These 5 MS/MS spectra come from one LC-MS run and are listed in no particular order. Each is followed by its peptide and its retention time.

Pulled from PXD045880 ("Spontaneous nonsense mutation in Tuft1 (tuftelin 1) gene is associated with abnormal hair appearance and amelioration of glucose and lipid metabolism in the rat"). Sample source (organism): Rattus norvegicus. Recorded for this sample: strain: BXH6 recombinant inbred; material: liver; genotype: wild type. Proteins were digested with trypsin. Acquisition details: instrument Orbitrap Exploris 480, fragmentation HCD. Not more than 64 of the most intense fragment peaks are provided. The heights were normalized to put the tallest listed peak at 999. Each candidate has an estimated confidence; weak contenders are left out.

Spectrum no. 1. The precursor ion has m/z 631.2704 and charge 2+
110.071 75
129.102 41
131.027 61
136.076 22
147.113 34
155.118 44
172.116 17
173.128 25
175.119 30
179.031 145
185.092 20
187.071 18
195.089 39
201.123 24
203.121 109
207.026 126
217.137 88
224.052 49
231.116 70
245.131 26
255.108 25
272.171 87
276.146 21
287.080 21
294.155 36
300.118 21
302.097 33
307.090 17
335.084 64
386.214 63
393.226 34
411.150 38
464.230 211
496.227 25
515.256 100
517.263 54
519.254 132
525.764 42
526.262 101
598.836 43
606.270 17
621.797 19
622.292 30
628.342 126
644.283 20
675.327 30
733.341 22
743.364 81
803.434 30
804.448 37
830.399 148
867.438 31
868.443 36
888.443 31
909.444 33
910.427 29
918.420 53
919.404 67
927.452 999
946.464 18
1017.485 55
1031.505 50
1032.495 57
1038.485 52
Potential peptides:
- GC(mmts)QPSDIENPR	0.99
Ion assignments: y1 (175.12); a2 (179.03); internal-PS (185.09); b2 (207.03); y2 (272.17); internal-PSD (300.12); a3 (307.09); b3 (335.08); y3 (386.21); y8++ (464.23); y4 (515.26); y9-H2O++ (519.25); y5 (628.34); y6 (743.36); y7 (830.40); y8-H2O (909.44); y8-NH3 (910.43); y8 (927.45); y9-NH3 (1038.49)
Recorded at 42.5 min

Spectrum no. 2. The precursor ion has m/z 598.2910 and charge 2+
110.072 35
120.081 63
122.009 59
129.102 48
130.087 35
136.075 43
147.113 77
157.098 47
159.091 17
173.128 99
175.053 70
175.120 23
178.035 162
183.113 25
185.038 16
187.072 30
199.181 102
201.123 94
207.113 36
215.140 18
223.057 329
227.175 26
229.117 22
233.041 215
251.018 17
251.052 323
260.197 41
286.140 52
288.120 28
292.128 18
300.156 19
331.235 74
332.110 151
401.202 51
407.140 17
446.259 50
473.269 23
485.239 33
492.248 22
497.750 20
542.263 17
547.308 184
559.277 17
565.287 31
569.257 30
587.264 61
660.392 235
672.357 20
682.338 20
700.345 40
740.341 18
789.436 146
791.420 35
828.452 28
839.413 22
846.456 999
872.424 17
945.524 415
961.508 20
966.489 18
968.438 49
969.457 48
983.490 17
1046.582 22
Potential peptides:
- C(mmts)TVGEITDALK	0.99
Ion assignments: a1 (122.01); y1-H2O (129.10); y1-NH3 (130.09); y1 (147.11); internal-VG (157.10); internal-TV-CO (173.13); internal-TV-H2O (183.11); internal-GE (187.07); internal-TV (201.12); internal-IT (215.14); a2 (223.06); b2-H2O (233.04); b2 (251.05); y2 (260.20); internal-VGE (286.14); internal-TDA (288.12); internal-GEI (300.16); y3 (331.24); b3-H2O (332.11); internal-GEIT (401.20); b4 (407.14); y4 (446.26); y9++ (473.27); y5 (547.31); y6 (660.39); y7 (789.44); y8-H2O (828.45); y8 (846.46); y9 (945.52); y10 (1046.58)
Recorded at 81.8 min

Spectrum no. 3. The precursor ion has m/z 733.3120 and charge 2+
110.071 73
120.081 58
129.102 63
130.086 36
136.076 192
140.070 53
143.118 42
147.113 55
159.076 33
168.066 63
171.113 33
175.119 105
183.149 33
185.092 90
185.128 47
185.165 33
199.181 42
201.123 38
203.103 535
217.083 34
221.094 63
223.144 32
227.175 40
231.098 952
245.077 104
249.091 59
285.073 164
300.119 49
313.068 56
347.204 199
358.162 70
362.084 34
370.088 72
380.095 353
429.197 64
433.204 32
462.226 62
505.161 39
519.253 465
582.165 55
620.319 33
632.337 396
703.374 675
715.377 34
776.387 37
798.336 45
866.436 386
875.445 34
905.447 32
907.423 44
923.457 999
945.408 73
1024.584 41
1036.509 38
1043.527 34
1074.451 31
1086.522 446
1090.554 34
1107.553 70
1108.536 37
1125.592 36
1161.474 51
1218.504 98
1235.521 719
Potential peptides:
- TEC(mmts)YGYALGDATR	0.99
Ion assignments: immonium Y (136.08); internal-LG-CO (143.12); internal-LG (171.11); y1 (175.12); internal-AL (185.13); a2 (203.10); internal-YG (221.09); b2 (231.10); internal-C(mmts)Y-CO (285.07); internal-C(mmts)Y (313.07); y3 (347.20); b3-H2O (362.08); internal-C(mmts)YG (370.09); b3 (380.10); y4 (462.23); y5 (519.25); b5-H2O (582.17); y6 (632.34); y7 (703.37); y8 (866.44); y9-H2O (905.45); y9 (923.46); y10 (1086.52); y11-NH3 (1218.50); y11 (1235.52)
Recorded at 70.0 min

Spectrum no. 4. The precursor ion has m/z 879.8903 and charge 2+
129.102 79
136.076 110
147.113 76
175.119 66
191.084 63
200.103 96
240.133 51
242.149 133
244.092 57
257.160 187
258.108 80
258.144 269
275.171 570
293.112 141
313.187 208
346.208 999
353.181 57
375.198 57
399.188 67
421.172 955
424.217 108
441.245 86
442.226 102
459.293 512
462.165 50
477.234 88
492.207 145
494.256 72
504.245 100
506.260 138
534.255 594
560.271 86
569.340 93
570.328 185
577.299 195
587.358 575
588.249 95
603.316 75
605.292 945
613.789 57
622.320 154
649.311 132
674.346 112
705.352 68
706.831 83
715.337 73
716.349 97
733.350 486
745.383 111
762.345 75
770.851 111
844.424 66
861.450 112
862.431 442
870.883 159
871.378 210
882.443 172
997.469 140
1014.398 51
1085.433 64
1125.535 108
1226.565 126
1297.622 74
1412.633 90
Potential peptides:
- SMQDATQDHAAVEAER	0.99
Ion assignments: y1 (175.12); a2 (191.08); y3 (375.20); b4 (462.17); y4 (504.25); y5 (603.32); y11++ (613.79); y12++ (649.31); y6 (674.35); y13++ (706.83); y7 (745.38); y14-NH3++ (762.35); y14++ (770.85); prec-H2O++ (870.88); prec-NH3++ (871.38); y8 (882.44); y9 (997.47); b9 (1014.40); b10 (1085.43); y10 (1125.54); y11 (1226.57); y12 (1297.62); y13 (1412.63)
Recorded at 28.8 min

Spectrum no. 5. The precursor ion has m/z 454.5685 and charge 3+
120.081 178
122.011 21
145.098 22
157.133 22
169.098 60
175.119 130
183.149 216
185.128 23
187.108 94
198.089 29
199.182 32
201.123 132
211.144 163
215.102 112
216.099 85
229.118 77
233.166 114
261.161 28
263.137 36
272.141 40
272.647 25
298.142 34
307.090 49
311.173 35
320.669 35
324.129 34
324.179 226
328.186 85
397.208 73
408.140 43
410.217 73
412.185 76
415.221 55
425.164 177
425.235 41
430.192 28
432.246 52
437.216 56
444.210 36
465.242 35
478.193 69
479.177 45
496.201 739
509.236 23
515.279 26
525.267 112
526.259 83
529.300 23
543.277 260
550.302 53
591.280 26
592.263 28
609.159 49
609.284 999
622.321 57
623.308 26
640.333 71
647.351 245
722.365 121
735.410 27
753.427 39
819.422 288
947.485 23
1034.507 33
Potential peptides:
- VDLSQPLIATC(mmts)R	0.99
Ion assignments: internal-IA-CO (157.13); y1 (175.12); internal-PL-CO (183.15); internal-IA (185.13); a2 (187.11); internal-SQ-H2O (198.09); internal-LS (201.12); internal-PL (211.14); b2 (215.10); internal-SQ (216.10); internal-DL (229.12); y2-NH3 (307.09); b3 (328.19); b4-H2O (397.21); y3-NH3 (408.14); y7++ (410.22); b4 (415.22); y3 (425.16); internal-DLSQ (444.21); y8-H2O++ (465.24); y4-H2O (478.19); y4-NH3 (479.18); y4 (496.20); a5 (515.28); b5-H2O (525.27); b5-NH3 (526.26); b5 (543.28); y5-H2O (591.28); y5-NH3 (592.26); y5 (609.28); b6-H2O (622.32); b6-NH3 (623.31); b6 (640.33); y6 (722.37); b7-H2O (735.41); b7 (753.43); y7 (819.42); y8 (947.49); y9 (1034.51)
Recorded at 91.6 min